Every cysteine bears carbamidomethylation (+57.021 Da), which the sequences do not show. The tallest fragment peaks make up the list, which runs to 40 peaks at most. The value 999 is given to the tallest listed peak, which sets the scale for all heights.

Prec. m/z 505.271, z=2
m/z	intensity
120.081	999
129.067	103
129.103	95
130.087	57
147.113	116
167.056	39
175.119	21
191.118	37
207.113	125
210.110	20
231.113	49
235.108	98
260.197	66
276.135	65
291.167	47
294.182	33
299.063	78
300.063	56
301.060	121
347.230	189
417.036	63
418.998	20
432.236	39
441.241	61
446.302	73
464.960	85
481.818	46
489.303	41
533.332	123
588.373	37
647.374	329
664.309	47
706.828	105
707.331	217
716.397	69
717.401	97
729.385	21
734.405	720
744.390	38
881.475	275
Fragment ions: 120.08 = immonium F, 129.07 = b2, 129.10 = y1-H2O, 130.09 = y1-NH3, 147.11 = y1, 207.11 = FS-CO internal, 235.11 = FS internal, 260.20 = y2, 276.14 = b3, 347.23 = y3, 432.24 = y8-H2O(2+), 441.24 = y8(2+), 446.30 = y4, 533.33 = y5, 647.37 = y6, 716.40 = y7-H2O, 734.41 = y7, 881.48 = y8
Peptide: GAFSNSVSLK (prob. 99%)
Matched intensity: 73% | Precursor neutral mass: 1008.527 Da | Residues the ladder does not order: G1-A2

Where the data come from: The sample material stems from Homo sapiens. Fragmentation was carried out by HCD.